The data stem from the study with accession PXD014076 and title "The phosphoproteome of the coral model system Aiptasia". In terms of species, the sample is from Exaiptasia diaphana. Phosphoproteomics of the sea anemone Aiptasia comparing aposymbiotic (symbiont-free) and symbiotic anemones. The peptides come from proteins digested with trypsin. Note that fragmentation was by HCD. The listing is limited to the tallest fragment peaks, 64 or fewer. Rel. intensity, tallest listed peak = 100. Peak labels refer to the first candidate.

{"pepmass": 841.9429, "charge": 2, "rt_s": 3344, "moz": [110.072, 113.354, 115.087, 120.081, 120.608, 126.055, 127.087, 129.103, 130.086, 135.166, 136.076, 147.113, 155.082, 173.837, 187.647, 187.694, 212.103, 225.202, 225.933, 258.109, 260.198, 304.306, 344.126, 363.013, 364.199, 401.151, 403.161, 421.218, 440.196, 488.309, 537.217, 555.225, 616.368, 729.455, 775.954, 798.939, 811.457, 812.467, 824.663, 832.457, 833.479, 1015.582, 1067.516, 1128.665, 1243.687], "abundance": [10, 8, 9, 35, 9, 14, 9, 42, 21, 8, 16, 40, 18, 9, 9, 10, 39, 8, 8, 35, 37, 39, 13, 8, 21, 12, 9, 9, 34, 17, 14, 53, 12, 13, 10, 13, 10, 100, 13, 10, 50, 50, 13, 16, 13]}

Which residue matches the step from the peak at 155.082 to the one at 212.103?
With a residue mass of 57.021, glycine (G) matches the gap of 57.021.

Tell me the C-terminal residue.
Lysine, written K.

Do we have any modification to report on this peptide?
None to report.

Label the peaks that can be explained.
147.113 y1+, 260.198 y2+, 488.309 y4+, 616.368 y5+, 729.455 y6+, 1015.582 y9+, 1128.665 y10+, 1243.687 y11+, 155.082 b2+, 212.103 b3+, 440.196 b5+, 555.225 b6+, 1067.516 b11+, 129.103 y1-H2O+, 130.086 y1-NH3+, 537.217 b6-H2O+, 127.087 a2+, 258.109 int. QE, 344.126 int. PMD, 401.151 int. GPMD

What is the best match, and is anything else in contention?
PGGPMDINTALQEVLK [99%]

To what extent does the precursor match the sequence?
Calculated m/z 841.9427 implies an error of +0.2 ppm.

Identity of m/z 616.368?
Ion y5+ is the peak at m/z 616.368: the last 5 residues (QEVLK), charge 1+.

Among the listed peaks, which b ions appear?
b2, b3, b5, b6 and b11.